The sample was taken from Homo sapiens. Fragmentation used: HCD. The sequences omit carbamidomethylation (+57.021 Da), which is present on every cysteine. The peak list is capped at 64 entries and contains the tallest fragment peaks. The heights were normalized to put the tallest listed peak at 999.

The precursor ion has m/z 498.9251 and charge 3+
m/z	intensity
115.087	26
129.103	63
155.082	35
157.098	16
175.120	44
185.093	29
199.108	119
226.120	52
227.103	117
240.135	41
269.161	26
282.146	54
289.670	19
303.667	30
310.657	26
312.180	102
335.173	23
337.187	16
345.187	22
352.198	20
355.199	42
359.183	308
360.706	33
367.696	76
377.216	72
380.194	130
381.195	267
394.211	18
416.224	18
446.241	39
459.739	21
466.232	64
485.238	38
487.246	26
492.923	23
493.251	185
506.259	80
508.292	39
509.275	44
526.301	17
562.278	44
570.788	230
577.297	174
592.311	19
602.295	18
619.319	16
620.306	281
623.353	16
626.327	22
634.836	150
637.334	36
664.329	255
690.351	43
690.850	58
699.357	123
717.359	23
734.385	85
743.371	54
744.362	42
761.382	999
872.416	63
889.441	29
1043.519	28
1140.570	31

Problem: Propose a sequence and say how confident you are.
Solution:
1) PEKPGPQPSAETTR | 99%

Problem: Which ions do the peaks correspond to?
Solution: 761.382 -> y7, 359.183 -> b7-NH3^2, 381.195 -> y7^2, 664.329 -> y6, 570.788 -> y11^2, 493.251 -> precursor-NH3^3, 577.297 -> y5, 634.836 -> y12^2, 380.194 -> int. PGPQ, 699.357 -> y13^2, 199.108 -> a2, 227.103 -> b2, 734.385 -> b7, 506.259 -> y4, 367.696 -> b7^2, 377.216 -> y3, 872.416 -> y8-NH3, 690.850 -> y13-NH3^2, 743.371 -> y7-H2O, 226.120 -> int. PQ, 562.278 -> y11-NH3^2, 175.120 -> y1, 509.275 -> b5, 690.351 -> y13-H2O^2, 355.199 -> b3, 744.362 -> y7-NH3, 485.238 -> y9-NH3^2, 155.082 -> int. PG, 1140.570 -> y11, 303.667 -> b6^2, 185.093 -> int. PS, 889.441 -> y8, 1043.519 -> y10, 717.359 -> b7-NH3, 492.923 -> precursor-H2O^3, 626.327 -> y12-NH3^2, 459.739 -> b9^2, 416.224 -> b8^2, 337.187 -> b3-H2O, 157.098 -> int. PS-CO